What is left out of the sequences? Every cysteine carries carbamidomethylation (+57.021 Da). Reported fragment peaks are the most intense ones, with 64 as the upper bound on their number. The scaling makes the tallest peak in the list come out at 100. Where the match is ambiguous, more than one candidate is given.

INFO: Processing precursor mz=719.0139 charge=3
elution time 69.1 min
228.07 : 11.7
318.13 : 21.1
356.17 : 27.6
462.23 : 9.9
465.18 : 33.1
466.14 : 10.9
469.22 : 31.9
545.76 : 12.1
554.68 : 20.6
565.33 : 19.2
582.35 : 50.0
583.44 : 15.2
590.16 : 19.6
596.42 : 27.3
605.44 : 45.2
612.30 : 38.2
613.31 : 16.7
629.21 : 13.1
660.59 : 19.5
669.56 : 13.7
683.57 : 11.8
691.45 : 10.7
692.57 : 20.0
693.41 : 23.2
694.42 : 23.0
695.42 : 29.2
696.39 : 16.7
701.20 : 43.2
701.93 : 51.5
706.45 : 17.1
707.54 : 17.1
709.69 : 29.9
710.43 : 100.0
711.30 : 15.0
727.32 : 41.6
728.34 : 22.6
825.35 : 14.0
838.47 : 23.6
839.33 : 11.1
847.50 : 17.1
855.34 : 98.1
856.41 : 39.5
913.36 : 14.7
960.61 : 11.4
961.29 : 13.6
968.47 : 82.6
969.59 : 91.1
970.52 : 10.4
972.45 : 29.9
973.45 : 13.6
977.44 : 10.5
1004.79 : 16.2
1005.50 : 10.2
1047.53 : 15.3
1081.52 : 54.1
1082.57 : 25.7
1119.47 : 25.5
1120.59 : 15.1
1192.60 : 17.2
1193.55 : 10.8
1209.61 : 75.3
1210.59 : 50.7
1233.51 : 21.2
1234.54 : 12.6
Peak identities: 462.23: y4 | 1047.53: y9 | 977.44: b8 | 554.68: b9++ +M | 612.30: b10++ +D | 847.50: b14++ | 913.36: b15++ +M | 969.59: b16++ +I | 545.76: b9-H2O++ | 838.47: b14-H2O++ | 590.16: y5 or y10++
Proposed sequence: IHDWPTLNMDDNLQMIAK
Match confidence: high
PTMs: none
Molecular formula: C94H147N25O29S2
Mass error: -1.8 ppm
Share of listed intensity explained: 15%
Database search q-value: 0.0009
Precursor neutral mass: 2154.020 Da
Order not fixed by the main ion series: I1-N8, D11-Q14, A17-K18

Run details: The protease here was trypsin. Fragmentation was carried out by CID. Expect fragment mass errors of up to 0.5 m/z.